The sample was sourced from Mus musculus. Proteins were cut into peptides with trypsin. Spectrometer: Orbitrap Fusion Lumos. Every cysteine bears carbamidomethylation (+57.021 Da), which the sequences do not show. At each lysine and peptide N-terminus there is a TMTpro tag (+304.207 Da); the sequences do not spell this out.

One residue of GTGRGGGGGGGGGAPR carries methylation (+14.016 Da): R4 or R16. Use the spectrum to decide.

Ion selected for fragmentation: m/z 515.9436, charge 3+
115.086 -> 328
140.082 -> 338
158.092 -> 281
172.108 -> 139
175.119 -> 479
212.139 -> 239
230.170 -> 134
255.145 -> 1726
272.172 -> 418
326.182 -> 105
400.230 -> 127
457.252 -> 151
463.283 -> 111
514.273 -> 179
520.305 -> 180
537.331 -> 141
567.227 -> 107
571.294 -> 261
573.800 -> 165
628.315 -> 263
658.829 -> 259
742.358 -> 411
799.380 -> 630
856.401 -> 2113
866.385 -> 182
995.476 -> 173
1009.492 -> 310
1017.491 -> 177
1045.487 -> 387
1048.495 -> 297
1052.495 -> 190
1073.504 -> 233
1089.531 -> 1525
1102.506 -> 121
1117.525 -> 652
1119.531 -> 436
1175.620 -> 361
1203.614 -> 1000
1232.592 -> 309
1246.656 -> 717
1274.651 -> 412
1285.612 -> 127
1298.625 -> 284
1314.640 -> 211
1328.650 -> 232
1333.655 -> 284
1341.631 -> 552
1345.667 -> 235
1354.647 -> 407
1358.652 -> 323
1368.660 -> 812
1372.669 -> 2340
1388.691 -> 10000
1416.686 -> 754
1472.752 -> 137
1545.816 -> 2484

y11 at 799.380, y12 at 856.401 and b13 at 1203.614: consistent with R4, not with R16. So it is R4: GTGR(+14.02)GGGGGGGGGAPR.

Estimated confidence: 0.90
Peaks accounted for: 1545.82: prec | 856.40: y12 | 255.15: y2-NH3 | 1203.61: b13 | 1246.66: a14 | 799.38: y11 | 175.12: y1 | 272.17: y2 | 1274.65: b14 | 742.36: y10 | 1175.62: a13 | 1009.49: y13-NH3 | 158.09: y1-NH3 | 628.32: y8 | 571.29: y7 | 520.31: b3 | 514.27: y6 | 573.80: b12(2+) | 457.25: y5 | 172.11: y3(2+) | 400.23: y4 | 463.28: b2 | 326.18: y3-NH3